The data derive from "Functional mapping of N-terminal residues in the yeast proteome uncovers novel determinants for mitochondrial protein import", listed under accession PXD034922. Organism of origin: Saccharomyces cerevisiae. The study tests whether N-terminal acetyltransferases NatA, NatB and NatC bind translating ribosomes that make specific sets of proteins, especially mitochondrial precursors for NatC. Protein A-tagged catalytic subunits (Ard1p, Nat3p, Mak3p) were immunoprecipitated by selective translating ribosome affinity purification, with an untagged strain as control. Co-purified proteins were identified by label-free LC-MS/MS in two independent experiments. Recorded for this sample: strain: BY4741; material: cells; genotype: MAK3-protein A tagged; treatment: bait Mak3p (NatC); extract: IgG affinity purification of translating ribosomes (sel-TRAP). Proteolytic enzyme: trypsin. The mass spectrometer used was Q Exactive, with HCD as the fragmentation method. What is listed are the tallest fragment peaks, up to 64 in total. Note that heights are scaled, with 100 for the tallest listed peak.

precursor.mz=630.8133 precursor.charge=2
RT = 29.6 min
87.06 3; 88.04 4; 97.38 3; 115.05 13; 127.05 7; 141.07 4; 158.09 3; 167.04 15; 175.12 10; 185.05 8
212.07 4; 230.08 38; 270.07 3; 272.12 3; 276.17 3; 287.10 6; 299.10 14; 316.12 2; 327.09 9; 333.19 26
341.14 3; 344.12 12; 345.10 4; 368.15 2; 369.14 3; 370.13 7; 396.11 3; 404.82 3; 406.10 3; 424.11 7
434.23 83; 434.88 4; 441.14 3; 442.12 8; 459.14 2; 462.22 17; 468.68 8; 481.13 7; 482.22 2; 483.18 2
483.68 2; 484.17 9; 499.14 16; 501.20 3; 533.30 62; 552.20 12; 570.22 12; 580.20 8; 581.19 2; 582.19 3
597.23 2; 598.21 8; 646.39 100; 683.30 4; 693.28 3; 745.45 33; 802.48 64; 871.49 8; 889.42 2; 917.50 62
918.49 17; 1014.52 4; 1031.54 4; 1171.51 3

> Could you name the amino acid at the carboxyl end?
Residue: arginine (R).

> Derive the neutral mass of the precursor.
Using (m/z − 1.00728) × 2, the mass is 1259.612 Da.

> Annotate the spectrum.
87.06 (a2); 88.04 (imm. D); 115.05 (b2); 158.09 (y1-NH3); 175.12 (y1); 212.07 (b3-H2O); 230.08 (b3); 272.12 (int(N(+0.98)GV)); 276.17 (y2); 287.10 (int(GDN)); 316.12 (a4); 327.09 (b4-NH3); 333.19 (y3); 344.12 (b4); 345.10 (int(DNN(+0.98))); 434.23 (y4); 441.14 (b5-H2O); 442.12 (b5-NH3); 459.14 (b5); 499.14 (b6-NH3); 533.30 (y5); 597.23 (b7-H2O); 598.21 (b7-NH3); 646.39 (y6); 745.45 (y7); 802.48 (y8); 917.50 (y9); 1014.52 (y10-NH3); 1031.54 (y10)

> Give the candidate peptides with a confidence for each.
GGDNN(+0.98)GVLVTGTR, 0.99

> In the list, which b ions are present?
b2, b3, b4 and b5.

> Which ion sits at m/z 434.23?
At m/z 434.23 the ion is y4, which denotes the last 4 residues (TGTR), charge 1+.

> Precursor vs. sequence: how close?
From the calculated m/z, 630.8126, an error of +1.2 ppm follows.

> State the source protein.
N-alpha-acetyltransferase 35, NatC auxiliary subunit (MAK10, Q02197), residues 651 to 663.